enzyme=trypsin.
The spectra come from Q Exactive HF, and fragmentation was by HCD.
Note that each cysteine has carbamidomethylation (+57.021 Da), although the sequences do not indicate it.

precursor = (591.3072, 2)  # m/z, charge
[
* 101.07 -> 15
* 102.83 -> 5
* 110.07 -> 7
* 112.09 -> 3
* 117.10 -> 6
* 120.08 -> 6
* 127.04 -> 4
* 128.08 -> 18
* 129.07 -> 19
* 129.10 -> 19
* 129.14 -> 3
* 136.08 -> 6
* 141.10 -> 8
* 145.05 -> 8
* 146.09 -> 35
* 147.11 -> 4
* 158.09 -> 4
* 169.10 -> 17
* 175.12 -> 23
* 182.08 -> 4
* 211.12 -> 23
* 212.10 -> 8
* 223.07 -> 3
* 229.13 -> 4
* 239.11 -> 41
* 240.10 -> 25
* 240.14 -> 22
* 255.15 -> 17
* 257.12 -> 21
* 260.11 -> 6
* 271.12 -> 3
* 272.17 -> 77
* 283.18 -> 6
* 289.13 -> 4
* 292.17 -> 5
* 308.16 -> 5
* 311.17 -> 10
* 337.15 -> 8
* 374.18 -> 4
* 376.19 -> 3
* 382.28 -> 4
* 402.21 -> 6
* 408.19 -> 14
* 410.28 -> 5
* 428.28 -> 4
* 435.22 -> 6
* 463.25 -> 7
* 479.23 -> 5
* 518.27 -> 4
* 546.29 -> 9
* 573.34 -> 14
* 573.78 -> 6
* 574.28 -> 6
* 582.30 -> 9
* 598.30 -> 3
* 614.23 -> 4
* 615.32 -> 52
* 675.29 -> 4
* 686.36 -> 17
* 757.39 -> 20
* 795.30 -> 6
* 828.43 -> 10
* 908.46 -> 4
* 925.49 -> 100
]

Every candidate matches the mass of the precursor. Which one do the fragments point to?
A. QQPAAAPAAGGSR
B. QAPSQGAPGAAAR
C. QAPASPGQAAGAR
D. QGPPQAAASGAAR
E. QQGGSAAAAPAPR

Answer A: QQPAAAPAAGGSR.

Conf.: 99%
Fragment matches:
m/z 101.07: a1
m/z 112.09: Imm-R-NH3
m/z 129.07: internal AG
m/z 141.10: internal PA-CO
m/z 158.09: y1-NH3
m/z 169.10: internal PA
m/z 175.12: y1
m/z 229.13: a2
m/z 239.11: b2-H2O
m/z 240.10: b2-NH3
m/z 240.14: internal PAA
m/z 257.12: b2
m/z 308.16: y7^2+
m/z 311.17: internal PAAA
m/z 337.15: b3-NH3
m/z 376.19: y4
m/z 408.19: b4-NH3
m/z 463.25: y11^2+
m/z 479.23: b5-NH3
m/z 518.27: y6
m/z 582.30: prec-H2O^2+
m/z 598.30: y7-NH3
m/z 615.32: y7
m/z 686.36: y8
m/z 757.39: y9
m/z 828.43: y10
m/z 908.46: y11-NH3
m/z 925.49: y11